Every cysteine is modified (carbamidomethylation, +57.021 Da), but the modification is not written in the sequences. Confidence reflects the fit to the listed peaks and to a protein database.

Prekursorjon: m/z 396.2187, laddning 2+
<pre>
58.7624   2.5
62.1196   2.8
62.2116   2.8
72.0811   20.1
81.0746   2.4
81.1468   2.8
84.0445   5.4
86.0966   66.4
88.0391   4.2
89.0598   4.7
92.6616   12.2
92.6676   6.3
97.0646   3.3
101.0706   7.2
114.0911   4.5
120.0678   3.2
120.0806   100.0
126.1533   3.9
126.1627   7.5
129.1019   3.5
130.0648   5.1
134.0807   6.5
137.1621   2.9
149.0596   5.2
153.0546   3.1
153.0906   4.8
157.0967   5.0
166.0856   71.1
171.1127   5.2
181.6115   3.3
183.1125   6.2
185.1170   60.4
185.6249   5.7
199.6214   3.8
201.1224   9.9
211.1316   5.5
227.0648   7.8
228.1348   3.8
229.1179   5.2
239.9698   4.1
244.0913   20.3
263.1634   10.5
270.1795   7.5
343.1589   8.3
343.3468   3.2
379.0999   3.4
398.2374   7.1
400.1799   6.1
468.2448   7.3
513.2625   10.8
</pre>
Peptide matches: {"LGVQDLF": "90%"}
Formula: C37H58N8O11 | Calculated mass: 790.4225 Da | Precursor mass error: +0.4 ppm | Backbone bonds with an ion: 5 of 6 | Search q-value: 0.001 | Protein match: Leukocyte elastase inhibitor (SERPINB1, P30740) | Residues: 291-297 | Stretches of unproven order: L1-G2
Ions assigned: 166.09: y1; 171.11: b2; 270.18: b3; 398.24: b4; 513.26: b5; 129.10: int GV-CO; 157.10: int GV; 201.12: int DL-CO; 228.13: int VQ; 229.12: int DL; 244.09: int QD; 343.16: int VQD; 400.18: int GVQD; 72.08: Imm-V; 84.04: Imm-Q-NH3; 86.10: Imm-L/I; 88.04: Imm-D; 101.07: Imm-Q; 120.08: Imm-F

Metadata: Sample organism: Homo sapiens. Proteins were subjected to digestion with trypsin. MS/MS on Q Exactive, fragmentation by HCD.